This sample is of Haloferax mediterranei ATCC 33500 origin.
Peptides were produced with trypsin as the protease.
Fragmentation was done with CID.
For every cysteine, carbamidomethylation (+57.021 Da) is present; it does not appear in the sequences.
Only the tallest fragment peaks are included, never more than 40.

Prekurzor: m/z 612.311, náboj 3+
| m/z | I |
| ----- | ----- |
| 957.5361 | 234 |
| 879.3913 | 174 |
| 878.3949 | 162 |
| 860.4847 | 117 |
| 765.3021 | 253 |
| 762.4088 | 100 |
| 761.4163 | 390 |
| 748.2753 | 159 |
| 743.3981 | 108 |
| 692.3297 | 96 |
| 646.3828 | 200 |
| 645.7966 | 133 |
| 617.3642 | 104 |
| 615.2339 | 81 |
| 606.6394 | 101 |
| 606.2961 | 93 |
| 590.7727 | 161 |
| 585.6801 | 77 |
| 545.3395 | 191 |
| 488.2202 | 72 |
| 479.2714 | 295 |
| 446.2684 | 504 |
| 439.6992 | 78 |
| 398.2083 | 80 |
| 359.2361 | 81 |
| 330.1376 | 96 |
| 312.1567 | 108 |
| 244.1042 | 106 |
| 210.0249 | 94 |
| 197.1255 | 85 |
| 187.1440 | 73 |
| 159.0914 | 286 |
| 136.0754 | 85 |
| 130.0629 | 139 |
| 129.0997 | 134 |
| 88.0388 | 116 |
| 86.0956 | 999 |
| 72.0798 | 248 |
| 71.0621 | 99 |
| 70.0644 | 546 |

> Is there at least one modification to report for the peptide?
No.

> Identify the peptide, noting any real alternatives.
DKYDENLPVDTVSAIR
Confidence: very high, 99%

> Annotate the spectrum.
70.0644 (P immonium) | 72.0798 (V immonium) | 86.0956 (L/I immonium) | 88.0388 (a1) | 136.0754 (Y immonium) | 312.1567 (internal PVD) | 359.2361 (y3) | 439.6992 (b7²⁺) | 446.2684 (y4) | 479.2714 (y9²⁺) | 488.2202 (b8²⁺) | 545.3395 (y5) | 606.2961 (precursor-H2O³⁺) | 606.6394 (precursor-NH3³⁺) | 645.7966 (b11²⁺) | 646.3828 (y6) | 743.3981 (y7-H2O) | 748.2753 (b6-NH3) | 761.4163 (y7) | 765.3021 (b6) | 860.4847 (y8) | 878.3949 (b7) | 879.3913 (b7 M+1) | 957.5361 (y9)

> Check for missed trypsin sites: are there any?
1, on the C-terminal side of K2.

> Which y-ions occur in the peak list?
y3, y4, y5, y6, y7, y8 and y9.

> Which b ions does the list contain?
b6, b7, b8 and b11.

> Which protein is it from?
Isocitrate dehydrogenase (NADP(+)) (icd, I3R7T1), residues 76 to 91.